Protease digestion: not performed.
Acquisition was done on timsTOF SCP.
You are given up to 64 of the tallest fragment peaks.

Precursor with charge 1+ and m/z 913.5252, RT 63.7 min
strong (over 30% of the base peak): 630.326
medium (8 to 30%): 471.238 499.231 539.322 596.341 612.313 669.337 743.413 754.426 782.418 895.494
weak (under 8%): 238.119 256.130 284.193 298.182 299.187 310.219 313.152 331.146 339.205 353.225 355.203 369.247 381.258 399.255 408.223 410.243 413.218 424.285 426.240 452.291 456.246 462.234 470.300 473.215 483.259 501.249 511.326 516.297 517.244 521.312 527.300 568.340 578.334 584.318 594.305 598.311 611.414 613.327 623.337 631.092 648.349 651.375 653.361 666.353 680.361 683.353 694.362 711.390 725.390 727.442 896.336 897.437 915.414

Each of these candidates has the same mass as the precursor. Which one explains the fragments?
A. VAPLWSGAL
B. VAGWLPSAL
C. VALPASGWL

Option C. Matched b and y ions per candidate: 4 for A, 4 for B and 9 for C.

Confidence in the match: 99%
Fragment matches: 462.23 (y4) | 630.33 (y6) | 743.41 (y7) | 284.19 (b3) | 381.26 (b4) | 452.29 (b5) | 539.32 (b6) | 596.34 (b7) | 782.42 (b8) | 612.31 (y6-H2O) | 725.39 (y7-H2O) | 521.31 (b6-H2O) | 578.33 (b7-H2O) | 511.33 (a6) | 568.34 (a7) | 754.43 (a8) | 895.49 (p-H2O) | 238.12 (internal-PAS-H2O) | 256.13 (internal-PAS) | 313.15 (internal-PASG) | 331.15 (internal-SGW) | 353.23 (internal-ALPA) | 499.23 (internal-PASGW) | 613.33 (y6-H2O M+1)